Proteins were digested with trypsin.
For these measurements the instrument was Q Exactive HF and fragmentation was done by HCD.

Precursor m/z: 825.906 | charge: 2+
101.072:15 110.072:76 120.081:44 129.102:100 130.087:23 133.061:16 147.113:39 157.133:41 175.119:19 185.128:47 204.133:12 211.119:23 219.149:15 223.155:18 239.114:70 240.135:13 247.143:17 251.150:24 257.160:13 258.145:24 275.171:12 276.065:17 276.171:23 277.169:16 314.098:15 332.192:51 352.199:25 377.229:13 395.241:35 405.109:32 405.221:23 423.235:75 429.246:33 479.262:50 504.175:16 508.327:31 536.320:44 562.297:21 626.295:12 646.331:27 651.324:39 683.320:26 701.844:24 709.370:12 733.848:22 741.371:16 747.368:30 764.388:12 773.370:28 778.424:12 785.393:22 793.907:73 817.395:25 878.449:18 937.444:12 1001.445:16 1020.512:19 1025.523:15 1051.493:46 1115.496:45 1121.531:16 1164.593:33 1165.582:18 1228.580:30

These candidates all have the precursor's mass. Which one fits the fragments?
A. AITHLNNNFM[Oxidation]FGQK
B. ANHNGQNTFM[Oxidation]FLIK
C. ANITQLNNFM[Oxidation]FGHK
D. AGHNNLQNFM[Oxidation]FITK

A; AITHLNNNFM[Oxidation]FGQK. The b and y ion matches total 16 for A, 1 for B, 2 for C and 1 for D.

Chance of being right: 99%
Fragment annotation: 101.072 immonium Q | 110.072 immonium H | 120.081 immonium F | 129.102 y1-18 | 130.087 y1-17 | 147.113 y1 | 157.133 a2 | 185.128 b2 | 211.119 internal TH-28 | 223.155 internal HL-28 | 239.114 internal TH | 251.150 internal HL | 257.160 y2-18 | 258.145 y2-17 | 275.171 y2 | 332.192 y3 | 352.199 internal ITH | 395.241 a4 | 405.221 b4-18 | 423.235 b4 | 479.262 y4 | 508.327 a5 | 536.320 b5 | 562.297 y5-64 | 626.295 y5 | 651.324 y11-64^2+ | 683.320 y11^2+ | 701.844 y12-64^2+ | 709.370 y6-64 | 733.848 y12^2+ | 773.370 y6 | 793.907 p-64^2+ | 817.395 p-17^2+ | 878.449 b8 | 1001.445 y8 | 1025.523 b9 | 1051.493 y9-64 | 1115.496 y9 | 1228.580 y10